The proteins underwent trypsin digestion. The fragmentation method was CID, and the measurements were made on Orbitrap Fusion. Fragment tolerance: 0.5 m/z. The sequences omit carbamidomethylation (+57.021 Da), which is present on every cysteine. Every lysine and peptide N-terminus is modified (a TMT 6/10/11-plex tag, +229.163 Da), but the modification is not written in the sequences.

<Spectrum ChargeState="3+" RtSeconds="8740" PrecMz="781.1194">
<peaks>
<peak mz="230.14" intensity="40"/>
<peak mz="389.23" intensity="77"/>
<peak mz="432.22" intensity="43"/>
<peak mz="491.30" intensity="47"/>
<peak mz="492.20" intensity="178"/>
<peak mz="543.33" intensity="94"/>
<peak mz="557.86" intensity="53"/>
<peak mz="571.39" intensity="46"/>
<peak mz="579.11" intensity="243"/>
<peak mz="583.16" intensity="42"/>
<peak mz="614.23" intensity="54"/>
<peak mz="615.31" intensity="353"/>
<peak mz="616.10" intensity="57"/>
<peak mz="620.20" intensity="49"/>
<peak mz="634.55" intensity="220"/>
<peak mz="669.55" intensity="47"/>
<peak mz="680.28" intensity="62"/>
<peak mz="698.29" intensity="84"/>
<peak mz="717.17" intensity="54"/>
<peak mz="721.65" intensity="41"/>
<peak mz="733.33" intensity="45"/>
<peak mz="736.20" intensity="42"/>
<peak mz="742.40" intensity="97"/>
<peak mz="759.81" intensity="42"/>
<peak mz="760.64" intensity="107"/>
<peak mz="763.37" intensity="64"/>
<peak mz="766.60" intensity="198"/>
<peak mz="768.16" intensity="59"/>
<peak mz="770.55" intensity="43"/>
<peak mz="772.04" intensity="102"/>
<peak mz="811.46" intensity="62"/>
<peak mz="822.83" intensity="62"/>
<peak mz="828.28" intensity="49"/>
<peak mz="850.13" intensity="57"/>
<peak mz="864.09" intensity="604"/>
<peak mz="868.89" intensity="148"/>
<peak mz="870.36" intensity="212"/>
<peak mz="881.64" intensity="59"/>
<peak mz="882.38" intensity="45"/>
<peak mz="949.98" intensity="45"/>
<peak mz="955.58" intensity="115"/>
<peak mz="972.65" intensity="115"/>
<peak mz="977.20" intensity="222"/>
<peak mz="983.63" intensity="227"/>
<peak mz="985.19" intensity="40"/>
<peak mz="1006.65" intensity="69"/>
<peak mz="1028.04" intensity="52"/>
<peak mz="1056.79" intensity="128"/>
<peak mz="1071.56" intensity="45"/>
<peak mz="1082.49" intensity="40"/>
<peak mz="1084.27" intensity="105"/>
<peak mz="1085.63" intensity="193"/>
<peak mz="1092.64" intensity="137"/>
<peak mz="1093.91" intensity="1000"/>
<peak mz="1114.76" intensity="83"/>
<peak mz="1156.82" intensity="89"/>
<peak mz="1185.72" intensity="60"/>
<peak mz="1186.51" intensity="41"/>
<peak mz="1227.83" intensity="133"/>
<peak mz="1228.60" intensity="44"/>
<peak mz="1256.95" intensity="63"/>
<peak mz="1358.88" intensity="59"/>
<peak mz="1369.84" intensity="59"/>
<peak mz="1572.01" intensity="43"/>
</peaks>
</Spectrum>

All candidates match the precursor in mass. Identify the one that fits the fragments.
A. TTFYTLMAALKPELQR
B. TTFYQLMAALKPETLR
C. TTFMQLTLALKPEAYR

It is B, TTFYQLMAALKPETLR. Matched ions (b and y): 7 for A, 26 for B and 5 for C.

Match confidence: confident, 99%
Annotated peaks:
| m/z | ion |
|---|---|
| 389.23 | y3 |
| 432.22 | b2 |
| 492.20 | b6++ |
| 543.33 | y7++ |
| 579.11 | y8++ |
| 615.31 | y5 |
| 742.40 | b4 |
| 864.09 | b11++ |
| 870.36 | b5 |
| 882.38 | y13++ |
| 972.65 | y6 |
| 977.20 | b13++ |
| 983.63 | b6 |
| 1084.27 | b15++ |
| 1085.63 | y7 |
| 1114.76 | b7 |
| 1156.82 | y8 |
| 1185.72 | b8 |
| 1227.83 | y9 |
| 1358.88 | y10 |
| 1369.84 | b10 |